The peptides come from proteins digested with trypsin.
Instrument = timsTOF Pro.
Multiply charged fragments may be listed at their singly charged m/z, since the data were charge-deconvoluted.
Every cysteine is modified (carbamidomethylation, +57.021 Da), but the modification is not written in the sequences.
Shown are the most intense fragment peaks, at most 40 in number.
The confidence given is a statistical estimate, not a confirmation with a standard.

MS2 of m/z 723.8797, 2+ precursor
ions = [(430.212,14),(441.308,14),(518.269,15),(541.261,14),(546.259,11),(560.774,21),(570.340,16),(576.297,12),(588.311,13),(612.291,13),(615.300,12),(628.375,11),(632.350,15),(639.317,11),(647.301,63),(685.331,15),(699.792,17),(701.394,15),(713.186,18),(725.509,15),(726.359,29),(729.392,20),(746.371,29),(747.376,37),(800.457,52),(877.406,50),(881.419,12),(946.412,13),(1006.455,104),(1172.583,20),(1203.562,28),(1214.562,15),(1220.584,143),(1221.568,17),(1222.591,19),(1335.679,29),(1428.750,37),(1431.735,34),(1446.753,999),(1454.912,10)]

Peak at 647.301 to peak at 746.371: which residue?
The distance between the peaks is 99.070, which fits the residue mass of valine (V), 99.068.

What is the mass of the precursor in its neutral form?
1445.745 Da, calculated as (m/z − 1.00728) × 2.

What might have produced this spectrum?
LIK(hib)EMVQEDQK
Confidence in the match: 90%

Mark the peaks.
{"1446.753": "prec", "1220.584": "y9", "1006.455": "y8", "647.301": "y5", "800.457": "b6", "877.406": "y7", "746.371": "y6", "1203.562": "y9-17", "1172.583": "b9", "701.394": "b5", "441.308": "b3", "588.311": "internal IK(hib)EM"}

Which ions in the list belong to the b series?
b3, b5, b6 and b9.

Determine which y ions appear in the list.
y5, y6, y7, y8 and y9.

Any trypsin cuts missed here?
No, none.